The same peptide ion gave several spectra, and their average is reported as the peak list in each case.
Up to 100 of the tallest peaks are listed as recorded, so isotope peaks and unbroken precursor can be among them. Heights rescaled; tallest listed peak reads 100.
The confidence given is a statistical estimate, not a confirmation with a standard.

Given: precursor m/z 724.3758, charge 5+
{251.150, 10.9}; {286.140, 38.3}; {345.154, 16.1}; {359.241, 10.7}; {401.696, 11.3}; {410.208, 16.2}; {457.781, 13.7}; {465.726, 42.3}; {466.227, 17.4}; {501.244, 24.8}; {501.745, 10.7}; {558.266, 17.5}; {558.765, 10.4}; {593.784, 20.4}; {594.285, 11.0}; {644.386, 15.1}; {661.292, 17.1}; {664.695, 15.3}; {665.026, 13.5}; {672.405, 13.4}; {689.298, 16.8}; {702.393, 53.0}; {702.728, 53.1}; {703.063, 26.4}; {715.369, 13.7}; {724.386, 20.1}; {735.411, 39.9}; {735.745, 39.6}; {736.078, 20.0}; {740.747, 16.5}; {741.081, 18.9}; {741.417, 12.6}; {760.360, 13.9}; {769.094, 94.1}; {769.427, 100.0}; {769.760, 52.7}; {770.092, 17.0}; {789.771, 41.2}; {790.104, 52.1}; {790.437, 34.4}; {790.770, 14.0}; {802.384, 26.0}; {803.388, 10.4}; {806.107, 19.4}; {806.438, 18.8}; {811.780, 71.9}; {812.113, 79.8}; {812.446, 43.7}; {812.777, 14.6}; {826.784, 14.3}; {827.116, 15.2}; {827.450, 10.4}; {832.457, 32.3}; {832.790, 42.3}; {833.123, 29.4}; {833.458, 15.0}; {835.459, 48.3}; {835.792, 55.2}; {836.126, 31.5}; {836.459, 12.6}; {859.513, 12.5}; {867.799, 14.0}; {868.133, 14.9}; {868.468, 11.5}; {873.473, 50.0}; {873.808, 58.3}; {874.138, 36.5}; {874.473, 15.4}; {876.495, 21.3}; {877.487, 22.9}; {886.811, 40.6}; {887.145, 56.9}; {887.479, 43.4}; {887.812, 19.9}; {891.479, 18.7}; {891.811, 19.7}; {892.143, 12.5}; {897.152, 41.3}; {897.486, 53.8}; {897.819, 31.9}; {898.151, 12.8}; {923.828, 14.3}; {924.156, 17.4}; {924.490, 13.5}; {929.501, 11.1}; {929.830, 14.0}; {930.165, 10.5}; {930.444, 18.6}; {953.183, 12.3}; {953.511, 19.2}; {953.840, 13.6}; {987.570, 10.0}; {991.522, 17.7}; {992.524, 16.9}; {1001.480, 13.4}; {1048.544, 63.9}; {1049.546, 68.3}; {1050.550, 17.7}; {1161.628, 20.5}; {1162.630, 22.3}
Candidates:
1. AQNFEAVAQYQ[Deamidated]FDFGLRPSLAYLQSKGKNLGR 0.60
2. AQNFEAVAQYQFDFGLRPSLAYLQ[Deamidated]SKGKNLGR 0.15
3. AQNFEAVAQ[Deamidated]YQFDFGLRPSLAYLQSKGKNLGR 0.10
4. AQNFEAVAQYQFDFGLRPSLAYLQSKGKN[Deamidated]LGR 0.05
Localization is not certain.
Protein match: Outer membrane porin C (ompC, P06996)
Position in protein: 277-308
Fragment ions for the first candidate:
  644.386 y6+
  661.292 b6+
  724.386 precursor^5
  740.747 y20+++
  741.081 y20+++ iso1
  741.417 y20+++ iso2
  760.360 b7+
  789.771 y21+++
  790.104 y21+++ iso1
  790.437 y21+++ iso2
  790.770 y21+++ iso3
  859.513 y8+
  987.570 y9+

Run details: The sample material stems from Escherichia coli. Fragmentation technique: HCD.